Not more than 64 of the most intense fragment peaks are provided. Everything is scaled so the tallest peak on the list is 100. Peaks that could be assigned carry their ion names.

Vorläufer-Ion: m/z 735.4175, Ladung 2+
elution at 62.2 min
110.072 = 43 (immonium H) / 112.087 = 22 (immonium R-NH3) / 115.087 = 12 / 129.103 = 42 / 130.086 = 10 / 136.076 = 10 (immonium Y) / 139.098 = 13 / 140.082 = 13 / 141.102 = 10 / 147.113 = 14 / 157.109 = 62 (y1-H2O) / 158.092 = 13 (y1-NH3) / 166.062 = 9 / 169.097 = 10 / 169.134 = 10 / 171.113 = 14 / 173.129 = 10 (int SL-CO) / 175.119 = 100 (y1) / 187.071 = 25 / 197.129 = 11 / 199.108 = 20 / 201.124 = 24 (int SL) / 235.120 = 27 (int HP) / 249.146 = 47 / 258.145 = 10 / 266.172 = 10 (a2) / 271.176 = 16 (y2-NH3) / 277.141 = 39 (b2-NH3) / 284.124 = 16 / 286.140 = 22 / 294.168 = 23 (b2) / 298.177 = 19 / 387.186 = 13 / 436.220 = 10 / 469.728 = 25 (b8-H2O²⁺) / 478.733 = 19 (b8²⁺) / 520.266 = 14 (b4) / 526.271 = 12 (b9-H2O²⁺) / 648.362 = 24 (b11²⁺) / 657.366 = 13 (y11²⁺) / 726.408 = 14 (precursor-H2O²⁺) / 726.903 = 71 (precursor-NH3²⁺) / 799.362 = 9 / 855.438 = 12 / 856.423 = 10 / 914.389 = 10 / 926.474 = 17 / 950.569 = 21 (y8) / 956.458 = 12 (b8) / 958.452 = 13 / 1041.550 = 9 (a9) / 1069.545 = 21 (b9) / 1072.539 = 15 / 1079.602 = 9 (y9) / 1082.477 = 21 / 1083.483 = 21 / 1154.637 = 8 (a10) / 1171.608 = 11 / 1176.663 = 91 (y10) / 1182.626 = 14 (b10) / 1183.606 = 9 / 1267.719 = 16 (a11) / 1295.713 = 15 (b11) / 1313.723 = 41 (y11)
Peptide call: RHPEYSVSLLLR
Match confidence: high
Elemental formula: C66H108N20O18; Calculated monoisotopic mass: 1468.8150 Da; Precursor mass error: +3.7 ppm; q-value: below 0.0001; Protein: Albumin (ALB, P49064); Taxon: Felis catus; Order not shown by the fragments: Y5-S8

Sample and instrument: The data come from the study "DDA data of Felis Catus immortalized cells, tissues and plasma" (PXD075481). The sample was prepared from Felis catus. Sample details: material: brain tissue; health: healthy. The proteins underwent trypsin digestion. Instrument used: Q Exactive HF. Fragmentation used: HCD.